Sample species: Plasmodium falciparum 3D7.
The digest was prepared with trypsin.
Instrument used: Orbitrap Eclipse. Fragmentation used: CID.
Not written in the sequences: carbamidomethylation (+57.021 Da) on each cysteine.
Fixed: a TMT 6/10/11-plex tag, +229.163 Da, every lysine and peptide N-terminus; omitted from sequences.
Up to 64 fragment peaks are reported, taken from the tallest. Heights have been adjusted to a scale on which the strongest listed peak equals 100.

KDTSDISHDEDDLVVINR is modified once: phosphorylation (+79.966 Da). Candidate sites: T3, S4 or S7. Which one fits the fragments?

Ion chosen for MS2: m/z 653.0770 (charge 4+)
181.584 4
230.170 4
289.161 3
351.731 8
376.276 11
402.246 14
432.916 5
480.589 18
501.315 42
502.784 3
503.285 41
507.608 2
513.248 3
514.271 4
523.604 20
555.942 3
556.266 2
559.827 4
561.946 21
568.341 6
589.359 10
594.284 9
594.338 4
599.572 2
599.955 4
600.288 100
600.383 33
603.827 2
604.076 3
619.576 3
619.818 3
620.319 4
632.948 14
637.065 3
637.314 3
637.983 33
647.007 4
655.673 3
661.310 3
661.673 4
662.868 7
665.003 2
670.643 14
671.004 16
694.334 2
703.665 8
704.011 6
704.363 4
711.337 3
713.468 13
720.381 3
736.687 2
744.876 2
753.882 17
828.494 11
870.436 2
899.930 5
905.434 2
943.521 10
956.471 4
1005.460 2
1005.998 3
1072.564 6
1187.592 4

Modification site S7, peptide KDTSDIS[+79.9663]HDEDDLVVINR. When tested against b5++ at 503.285 and b6++ at 559.827, the placement at S7 holds and the placement at S4 does not. The site that agrees with b5++ at 503.285 and b6++ at 559.827 is S7 and not T3.

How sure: confident, 99%
Matched peaks: 501.32 is y4 | 503.29 is b5++ | 600.38 is y5 | 753.88 is y13-H3PO4++ | 670.64 is b13+++ | 632.95 is b12+++ | 402.25 is y3 | 713.47 is y6 | 828.49 is y7 | 943.52 is y8 | 351.73 is b2++ | 703.67 is b14+++ | 662.87 is b8-H3PO4++ | 1072.56 is y9 | 899.93 is b12-H3PO4++ | 559.83 is b6++ | 956.47 is b13-H3PO4++ | 230.17 is whole tag | 594.34 is b7-H3PO4++ | 1187.59 is y10 | 720.38 is b9-H3PO4++ | 289.16 is y2 | 513.25 is b9+++ | 1006.00 is b14-H3PO4++ | 905.43 is y16-H3PO4++ | 556.27 is b10+++ | 870.44 is precursor+++ | 736.69 is b15+++ | 1005.46 is b13++